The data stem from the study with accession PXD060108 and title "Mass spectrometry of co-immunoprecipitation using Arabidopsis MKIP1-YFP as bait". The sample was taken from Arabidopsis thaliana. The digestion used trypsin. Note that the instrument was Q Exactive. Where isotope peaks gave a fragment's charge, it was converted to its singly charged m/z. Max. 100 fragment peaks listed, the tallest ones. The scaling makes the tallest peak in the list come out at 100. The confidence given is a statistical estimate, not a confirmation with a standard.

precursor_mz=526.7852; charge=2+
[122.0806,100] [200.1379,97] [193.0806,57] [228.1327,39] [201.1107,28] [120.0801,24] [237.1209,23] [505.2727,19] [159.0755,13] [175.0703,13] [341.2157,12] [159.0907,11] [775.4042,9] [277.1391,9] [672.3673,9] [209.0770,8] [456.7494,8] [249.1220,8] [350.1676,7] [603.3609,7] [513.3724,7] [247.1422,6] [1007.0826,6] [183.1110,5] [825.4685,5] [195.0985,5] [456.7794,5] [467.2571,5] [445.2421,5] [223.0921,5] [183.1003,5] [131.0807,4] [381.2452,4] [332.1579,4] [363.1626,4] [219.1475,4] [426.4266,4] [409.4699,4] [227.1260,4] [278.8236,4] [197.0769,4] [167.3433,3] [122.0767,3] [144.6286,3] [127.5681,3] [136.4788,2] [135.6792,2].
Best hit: NILTTFVASS
Conf.: good
Modifications: none; Share of listed intensity explained: 46%; Cleavages seen: 3 of 9; Observed mass: 1051.556 Da; Residues whose order the peaks leave open: N1-I2, T4-A8
Interpreted peaks: imm F = 120.0801; internal-AS-CO = 131.0807; internal-AS = 159.0755; y2-H2O+ = 175.0703; y2+ = 193.0806; a2+ = 200.1379; internal-FV-CO = 219.1475; b2+ = 228.1327; internal-FV = 247.1422; internal-TF = 249.1220; b3+ = 341.2157; b6-H2O+ = 672.3673